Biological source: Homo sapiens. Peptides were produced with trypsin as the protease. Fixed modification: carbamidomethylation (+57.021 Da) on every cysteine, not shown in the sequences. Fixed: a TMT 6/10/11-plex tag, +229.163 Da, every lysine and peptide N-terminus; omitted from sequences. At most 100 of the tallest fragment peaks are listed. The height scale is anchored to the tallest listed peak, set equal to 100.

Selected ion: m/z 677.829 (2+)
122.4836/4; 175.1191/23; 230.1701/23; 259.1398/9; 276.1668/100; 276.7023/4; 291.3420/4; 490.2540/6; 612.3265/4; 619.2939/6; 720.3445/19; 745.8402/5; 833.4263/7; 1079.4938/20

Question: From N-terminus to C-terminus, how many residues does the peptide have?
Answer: The peptide is 9 residues long.

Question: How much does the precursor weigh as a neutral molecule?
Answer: A neutral mass of 1353.643 Da follows from (m/z − 1.00728) × 2.

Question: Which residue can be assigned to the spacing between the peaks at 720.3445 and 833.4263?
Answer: The two peaks differ by 113.0818; this matches leucine or isoleucine (L/I), residue mass 113.0841.

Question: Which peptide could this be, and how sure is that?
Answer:
1. MEETLMDTR [99%]

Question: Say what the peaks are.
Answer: y2 276.1668; y1 175.1191; intact tag 230.1701; b7 1079.4938; b4 720.3445; y2-NH3 259.1398; b5 833.4263; b3 619.2939; b2 490.2540